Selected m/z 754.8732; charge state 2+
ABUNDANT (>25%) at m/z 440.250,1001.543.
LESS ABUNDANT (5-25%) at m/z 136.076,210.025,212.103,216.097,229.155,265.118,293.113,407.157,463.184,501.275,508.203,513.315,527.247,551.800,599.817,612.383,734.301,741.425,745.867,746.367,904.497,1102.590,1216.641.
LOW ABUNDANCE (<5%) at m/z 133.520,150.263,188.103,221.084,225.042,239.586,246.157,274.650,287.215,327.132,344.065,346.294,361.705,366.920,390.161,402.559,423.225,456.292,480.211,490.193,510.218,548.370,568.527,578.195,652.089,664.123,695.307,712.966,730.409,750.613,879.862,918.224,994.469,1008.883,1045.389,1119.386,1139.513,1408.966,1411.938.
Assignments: 246.157 = y2 +AR; 456.292 = y4 +PL; 513.315 = y5 +G; 612.383 = y6 +V; 741.425 = y7 +E; 904.497 = y8 +Y; 1001.543 = y9 +P; 501.275 = y9^2+; 1102.590 = y10 +T; 551.800 = y10^2+; 1216.641 = y11 +N; 293.113 = b2 +YE; 407.157 = b3 +N; 508.203 = b4 +T; 599.817 = y11-18^2+; 490.193 = b4-18; 265.118 = a2; 480.211 = a4; 745.867 = precursor-18^2+; 188.103 = internal-NT-28; 216.097 = internal-NT; 136.076 = imm. Y; 746.367 = precursor-18^2+ isotope
Rank 1: YENTPYEVGPLAR, probability 99%
Mods: none | Molecular formula: C68H101N17O22 | Mass error: +0.8 ppm | Share of listed intensity explained: 60% | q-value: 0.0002 | Protein's organism: Dehalococcoides mccartyi

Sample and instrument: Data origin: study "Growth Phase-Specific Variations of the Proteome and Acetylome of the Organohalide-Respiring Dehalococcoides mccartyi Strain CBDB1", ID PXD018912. Derived from Dehalococcoides mccartyi CBDB1. The protease used was trypsin.